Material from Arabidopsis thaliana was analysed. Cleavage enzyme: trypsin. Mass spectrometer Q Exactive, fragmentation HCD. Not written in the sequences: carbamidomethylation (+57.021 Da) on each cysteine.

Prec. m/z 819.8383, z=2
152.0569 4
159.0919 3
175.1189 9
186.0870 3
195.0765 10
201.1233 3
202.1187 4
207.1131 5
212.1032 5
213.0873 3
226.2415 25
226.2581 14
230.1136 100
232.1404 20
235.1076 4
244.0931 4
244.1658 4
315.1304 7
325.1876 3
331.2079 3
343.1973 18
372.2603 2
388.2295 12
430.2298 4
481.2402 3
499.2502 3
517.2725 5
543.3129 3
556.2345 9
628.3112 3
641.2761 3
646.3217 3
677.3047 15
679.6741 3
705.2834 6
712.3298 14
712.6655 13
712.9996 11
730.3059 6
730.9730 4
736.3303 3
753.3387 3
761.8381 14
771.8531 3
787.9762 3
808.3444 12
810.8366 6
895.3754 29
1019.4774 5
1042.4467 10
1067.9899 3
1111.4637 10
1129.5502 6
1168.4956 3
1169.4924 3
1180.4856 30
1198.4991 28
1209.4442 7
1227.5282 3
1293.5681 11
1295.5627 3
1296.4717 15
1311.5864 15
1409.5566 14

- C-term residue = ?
  R (arginine).

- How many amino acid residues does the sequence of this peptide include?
  It contains 14 residues.

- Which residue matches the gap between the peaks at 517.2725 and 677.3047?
  The distance between the peaks is 160.0322, which fits the residue mass of cysteine (C) with carbamidomethylation, 160.0306.

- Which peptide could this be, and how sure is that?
  TQISS[Phospho]FSMCEGVGR
Est. probability: 0.99

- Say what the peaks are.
  175.1189 y1 +R
232.1404 y2 +G
331.2079 y3 +V
388.2295 y4 +G
517.2725 y5 +E
677.3047 y6 +C
808.3444 y7 +M
895.3754 y8 +S
1042.4467 y9 +F
1209.4442 y10 +S[Phospho]
1296.4717 y11 +S
1409.5566 y12 +I
705.2834 y12^2
230.1136 b2 +TQ
343.1973 b3 +I
430.2298 b4 +S
1111.4637 y10-H3PO4
556.2345 y10-H3PO4^2
1198.4991 y11-H3PO4
1311.5864 y12-H3PO4
212.1032 b2-H2O
213.0873 b2-NH3
325.1876 b3-H2O
499.2502 b5-H3PO4
646.3217 b6-H3PO4
202.1187 a2
810.8366 precursor-H2O^2
201.1233 internal IS
207.1131 internal FS-CO
235.1076 internal FS